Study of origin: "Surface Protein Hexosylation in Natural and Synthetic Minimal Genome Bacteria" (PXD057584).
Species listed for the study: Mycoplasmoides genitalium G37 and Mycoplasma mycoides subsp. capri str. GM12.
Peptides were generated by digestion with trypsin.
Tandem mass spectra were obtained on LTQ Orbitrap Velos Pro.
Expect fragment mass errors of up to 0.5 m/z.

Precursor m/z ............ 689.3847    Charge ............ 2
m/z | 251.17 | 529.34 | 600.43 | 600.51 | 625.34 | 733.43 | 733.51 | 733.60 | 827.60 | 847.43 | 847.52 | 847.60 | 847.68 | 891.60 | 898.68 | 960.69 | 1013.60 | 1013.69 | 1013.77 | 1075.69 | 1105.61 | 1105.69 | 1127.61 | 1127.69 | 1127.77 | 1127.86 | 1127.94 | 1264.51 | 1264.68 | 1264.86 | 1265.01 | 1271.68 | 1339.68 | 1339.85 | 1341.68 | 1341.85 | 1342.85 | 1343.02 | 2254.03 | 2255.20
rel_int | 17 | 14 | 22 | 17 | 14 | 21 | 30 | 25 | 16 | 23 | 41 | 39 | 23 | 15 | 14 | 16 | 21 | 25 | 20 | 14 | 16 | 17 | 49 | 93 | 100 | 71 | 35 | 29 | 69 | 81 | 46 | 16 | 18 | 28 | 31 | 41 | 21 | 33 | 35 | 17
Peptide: IHNDANILALGAR [fairly high]
Mods: none
Formula: C59H100N20O18
Calculated mass: 1376.7524 Da
Explained intensity: 25%
Cleavages seen: 8 of 12
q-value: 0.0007
Neutral mass: 1376.755 Da
Residues whose order the peaks leave open: N6-I7, A9-L10, G11-R13
Fragment ions:
m/z 600.43: y6
m/z 827.60: y8
m/z 898.68: y9
m/z 1013.69: y10
m/z 1127.77: y11
m/z 1264.86: y12
m/z 251.17: b2
m/z 891.60: b8
m/z 1075.69: b10
m/z 529.34: b10-H2O++